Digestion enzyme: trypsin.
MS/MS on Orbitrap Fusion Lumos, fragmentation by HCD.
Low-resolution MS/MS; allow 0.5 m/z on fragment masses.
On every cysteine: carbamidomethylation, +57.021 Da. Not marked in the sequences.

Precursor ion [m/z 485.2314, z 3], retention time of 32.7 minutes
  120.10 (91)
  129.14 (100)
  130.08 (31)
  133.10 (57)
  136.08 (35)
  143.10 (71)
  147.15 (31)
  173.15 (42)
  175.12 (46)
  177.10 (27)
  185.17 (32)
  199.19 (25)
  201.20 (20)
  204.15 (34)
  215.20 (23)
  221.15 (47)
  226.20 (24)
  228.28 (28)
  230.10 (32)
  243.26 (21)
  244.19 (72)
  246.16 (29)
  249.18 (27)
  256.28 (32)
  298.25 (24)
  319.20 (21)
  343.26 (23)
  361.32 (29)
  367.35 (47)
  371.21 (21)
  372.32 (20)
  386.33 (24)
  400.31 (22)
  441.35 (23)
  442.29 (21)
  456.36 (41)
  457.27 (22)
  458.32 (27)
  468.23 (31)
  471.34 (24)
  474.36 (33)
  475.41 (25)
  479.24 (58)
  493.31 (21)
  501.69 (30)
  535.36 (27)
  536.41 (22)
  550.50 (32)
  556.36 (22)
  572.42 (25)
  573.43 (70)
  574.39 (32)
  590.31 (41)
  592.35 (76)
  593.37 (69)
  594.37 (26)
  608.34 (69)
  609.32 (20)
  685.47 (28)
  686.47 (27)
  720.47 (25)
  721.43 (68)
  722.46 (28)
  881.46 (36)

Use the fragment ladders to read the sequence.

Precursor (3+) at m/z 485.2314: neutral mass 1452.672 Da.

y series, C-terminal residue first, counted from water plus a proton (19.018):
y1 147.15: +128.13 = K/Q
y2 204.15: +57.00 = G
y3 319.20: +115.05 = D
y4 479.24: +160.04 = C(+57.02)
y5 608.34: +129.10 = E
y6 721.43: +113.09 = L/I
y7 881.46: +160.03 = C(+57.02)
Step from the last y ion to MH+: 572.22 = an unresolved gap

Series: b; read from: N-terminus; start: a proton (1.007):
b? 474.36: +473.35 = an unresolved gap
b? 573.43: +99.07 = V

These steps get as far as [473.35]VCLECDG(K/Q), leaving the gaps open. Leu and Ile weigh the same, so both are written L.

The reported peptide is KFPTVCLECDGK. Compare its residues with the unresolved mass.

- KFPT: calculated 473.264, observed 473.35
The whole peptide comes to 1452.674 Da, against 1452.672 measured.

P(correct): 99%
Matched peaks: 120.10 is F immonium; 129.14 is y1-H2O; 147.15 is y1; 204.15 is y2; 319.20 is y3; 361.32 is y6²⁺; 367.35 is b6²⁺; 441.35 is y7²⁺; 456.36 is b4-H2O; 474.36 is b4; 479.24 is y4; 556.36 is b5-NH3; 573.43 is b5; 574.39 is b5+i; 608.34 is y5; 609.32 is y5+i; 721.43 is y6; 722.46 is y6+i; 881.46 is y7